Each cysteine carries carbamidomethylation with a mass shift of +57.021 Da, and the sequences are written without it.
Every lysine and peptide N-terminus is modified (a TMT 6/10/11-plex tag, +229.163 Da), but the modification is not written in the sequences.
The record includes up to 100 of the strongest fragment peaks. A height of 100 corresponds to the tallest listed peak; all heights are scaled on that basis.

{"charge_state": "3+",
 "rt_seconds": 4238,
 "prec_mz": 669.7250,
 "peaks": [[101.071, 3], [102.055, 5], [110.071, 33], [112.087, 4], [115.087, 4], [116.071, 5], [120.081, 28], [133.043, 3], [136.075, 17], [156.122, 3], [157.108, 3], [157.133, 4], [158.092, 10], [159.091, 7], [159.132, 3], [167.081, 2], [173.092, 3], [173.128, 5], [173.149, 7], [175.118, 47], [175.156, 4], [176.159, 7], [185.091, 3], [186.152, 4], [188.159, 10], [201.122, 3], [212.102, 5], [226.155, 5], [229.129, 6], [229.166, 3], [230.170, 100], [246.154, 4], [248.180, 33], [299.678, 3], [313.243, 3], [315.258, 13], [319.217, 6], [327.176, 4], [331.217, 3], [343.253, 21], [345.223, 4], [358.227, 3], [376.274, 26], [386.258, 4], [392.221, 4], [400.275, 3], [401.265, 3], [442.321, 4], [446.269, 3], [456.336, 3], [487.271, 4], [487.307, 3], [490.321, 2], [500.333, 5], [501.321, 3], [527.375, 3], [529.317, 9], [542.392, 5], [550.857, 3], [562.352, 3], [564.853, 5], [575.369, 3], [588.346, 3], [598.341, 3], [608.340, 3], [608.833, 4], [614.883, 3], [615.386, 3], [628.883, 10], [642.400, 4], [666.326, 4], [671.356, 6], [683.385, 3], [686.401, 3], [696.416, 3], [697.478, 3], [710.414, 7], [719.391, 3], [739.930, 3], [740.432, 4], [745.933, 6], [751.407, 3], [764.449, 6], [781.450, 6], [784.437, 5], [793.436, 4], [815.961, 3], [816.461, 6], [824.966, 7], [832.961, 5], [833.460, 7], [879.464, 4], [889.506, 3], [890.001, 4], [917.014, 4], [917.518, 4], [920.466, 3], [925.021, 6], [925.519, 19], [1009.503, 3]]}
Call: LGELKEQYAASLAR
ID confidence: 0.99
Runners-up: none close
Mods: only the fixed ones
Backbone bonds with an ion: 13 of 13
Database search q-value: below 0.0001
From protein: Microtubule-actin cross-linking factor 1, isoforms 1/2/3/4 (Macf1, Q9QXZ0)
Taxon: Mus musculus
Observed mass: 2006.153 Da
Order taken from the database: none
Fragment matches: {"230.170": "intact tag", "175.118": "y1", "343.253": "b1", "136.075": "imm. Y", "315.258": "a1", "628.883": "b7^2+", "158.092": "y1-17", "529.317": "b3", "710.414": "b8^2+", "824.966": "b11^2+", "833.460": "y13^2+ isotope", "745.933": "b9^2+", "781.450": "b10^2+", "229.129": "y2-17", "816.461": "b11-17^2+", "832.961": "y13^2+", "102.055": "imm. E", "500.333": "b5^2+", "564.853": "b6^2+", "879.464": "y8", "740.432": "y11^2+ isotope", "112.087": "imm. R-17", "246.154": "y2", "642.400": "b4", "588.346": "y6", "815.961": "b11-18^2+", "400.275": "b2", "739.930": "y11^2+", "501.321": "a3", "101.071": "imm. Q", "446.269": "y4", "751.407": "y7", "683.385": "y10^2+", "157.108": "y1-18"}

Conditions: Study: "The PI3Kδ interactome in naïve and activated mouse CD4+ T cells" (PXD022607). The analysed material came from Mus musculus. The sample: material: CD4+ T cell blasts; extract: streptavidin affinity purification; mixed: p110δ-AviTag vs control pull-down, unstimulated vs TCR-stimulated. Digestion enzyme: trypsin. Instrument: Q Exactive Plus; fragmentation: HCD.